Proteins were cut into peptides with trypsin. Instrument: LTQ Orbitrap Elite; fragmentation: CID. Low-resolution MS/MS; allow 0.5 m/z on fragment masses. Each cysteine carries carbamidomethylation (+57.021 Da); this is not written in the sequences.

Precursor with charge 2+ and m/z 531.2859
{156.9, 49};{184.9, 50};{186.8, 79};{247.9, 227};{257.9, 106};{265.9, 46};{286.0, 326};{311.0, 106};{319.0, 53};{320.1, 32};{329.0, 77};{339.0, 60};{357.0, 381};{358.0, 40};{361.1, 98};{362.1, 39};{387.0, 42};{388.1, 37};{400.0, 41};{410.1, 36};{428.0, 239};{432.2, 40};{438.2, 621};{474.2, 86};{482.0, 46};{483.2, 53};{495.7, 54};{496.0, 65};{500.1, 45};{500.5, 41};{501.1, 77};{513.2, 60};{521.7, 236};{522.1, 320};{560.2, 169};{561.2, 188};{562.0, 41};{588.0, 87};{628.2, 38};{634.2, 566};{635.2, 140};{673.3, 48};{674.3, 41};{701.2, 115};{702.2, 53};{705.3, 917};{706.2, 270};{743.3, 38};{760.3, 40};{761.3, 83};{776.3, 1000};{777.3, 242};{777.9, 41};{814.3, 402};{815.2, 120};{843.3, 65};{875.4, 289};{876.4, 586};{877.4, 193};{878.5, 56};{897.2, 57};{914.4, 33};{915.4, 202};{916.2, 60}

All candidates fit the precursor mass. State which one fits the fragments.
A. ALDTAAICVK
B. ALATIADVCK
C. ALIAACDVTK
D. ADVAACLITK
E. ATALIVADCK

Best fit: D

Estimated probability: 0.99
Assignments: 776.3 [y7+]; 705.3 [y6+]; 438.2 [y8++]; 634.2 [y5+]; 814.3 [b8+]; 357.0 [b4+]; 286.0 [b3+]; 522.1 [precursor-H2O++]; 875.4 [y8+]; 706.2 [y6+ isotope]; 777.3 [y7+ isotope]; 428.0 [b5+]; 247.9 [y2+]; 915.4 [b9+]; 635.2 [y5+ isotope]; 815.2 [b8+ isotope]; 701.2 [b7+]; 257.9 [a3+]; 361.1 [y3+]; 588.0 [b6+]; 474.2 [y4+]; 329.0 [a4+]; 916.2 [b9+ isotope]; 339.0 [b4-H2O+]; 495.7 [y9++]; 702.2 [b7+ isotope]; 358.0 [b4+ isotope]; 410.1 [b5-H2O+]